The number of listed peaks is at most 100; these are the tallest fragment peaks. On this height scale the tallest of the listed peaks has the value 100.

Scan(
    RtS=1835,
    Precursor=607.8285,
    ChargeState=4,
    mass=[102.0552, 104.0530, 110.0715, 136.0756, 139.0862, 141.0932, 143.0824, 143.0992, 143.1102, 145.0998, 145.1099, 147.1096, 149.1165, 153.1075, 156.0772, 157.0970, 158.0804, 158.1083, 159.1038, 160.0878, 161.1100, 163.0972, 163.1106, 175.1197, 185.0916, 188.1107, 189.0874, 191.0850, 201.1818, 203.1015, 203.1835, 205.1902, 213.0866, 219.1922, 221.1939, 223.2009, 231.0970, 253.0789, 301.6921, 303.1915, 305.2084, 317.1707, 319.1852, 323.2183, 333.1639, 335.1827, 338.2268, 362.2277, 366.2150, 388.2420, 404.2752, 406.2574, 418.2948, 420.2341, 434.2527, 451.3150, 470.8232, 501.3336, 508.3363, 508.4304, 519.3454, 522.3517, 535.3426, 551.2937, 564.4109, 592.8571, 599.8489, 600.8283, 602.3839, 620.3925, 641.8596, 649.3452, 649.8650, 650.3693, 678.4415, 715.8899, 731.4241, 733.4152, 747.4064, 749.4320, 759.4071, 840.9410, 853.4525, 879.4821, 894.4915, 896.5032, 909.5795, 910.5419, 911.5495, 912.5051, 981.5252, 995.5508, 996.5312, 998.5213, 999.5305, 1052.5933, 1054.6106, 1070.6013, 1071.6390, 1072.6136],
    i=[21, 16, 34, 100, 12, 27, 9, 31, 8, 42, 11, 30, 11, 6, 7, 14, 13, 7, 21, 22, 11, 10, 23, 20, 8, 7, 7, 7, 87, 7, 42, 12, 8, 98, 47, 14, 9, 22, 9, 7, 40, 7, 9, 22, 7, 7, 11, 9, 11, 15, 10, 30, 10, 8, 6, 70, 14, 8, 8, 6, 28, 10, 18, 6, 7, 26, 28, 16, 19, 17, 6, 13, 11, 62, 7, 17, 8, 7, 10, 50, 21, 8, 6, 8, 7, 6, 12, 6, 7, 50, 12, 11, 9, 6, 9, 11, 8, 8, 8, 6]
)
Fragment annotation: 451.3150 [y1] | 470.8232 [y3++] | 535.3426 [y4++] | 592.8571 [y5++] | 406.2574 [b1] | 519.3454 [b2] | 620.3925 [b3] | 749.4320 [b4] | 912.5051 [b5] | 999.5305 [b6] | 501.3336 [b2-H2O] | 602.3839 [b3-H2O] | 731.4241 [b4-H2O] | 894.4915 [b5-H2O] | 981.5252 [b6-H2O] | 102.0552 [immonium E] | 104.0530 [immonium M] | 136.0756 [immonium Y]
ID: [iTRAQ8plex]-TITEYSMNDEGK[iTRAQ8plex]K[iTRAQ8plex], probable
PTMs: an iTRAQ 8-plex tag on the N-terminus, an iTRAQ 8-plex tag on K12 and an iTRAQ 8-plex tag on K13
Elemental formula: C84[13C]21H174N25[15N]3O34S
Calculated mass: 2427.3084 Da
Matched intensity: 28%
Source protein: Eukaryotic translation initiation factor 3 subunit G (C7M84_022326, A0A3R7QN85)
Position in protein: 37-49
Species: Penaeus vannamei
Observed mass: 2427.285 Da
Stretches of unproven order: M7-N8, G11-K12

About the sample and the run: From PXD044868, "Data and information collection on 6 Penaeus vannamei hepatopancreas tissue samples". The analysed material came from Penaeus vannamei. Sample details: material: hepatopancreas; treatment: white spot syndrome virus infection; time: 12 h post infection. Digestion protease: trypsin. Mass spectrometer: Q Exactive HF.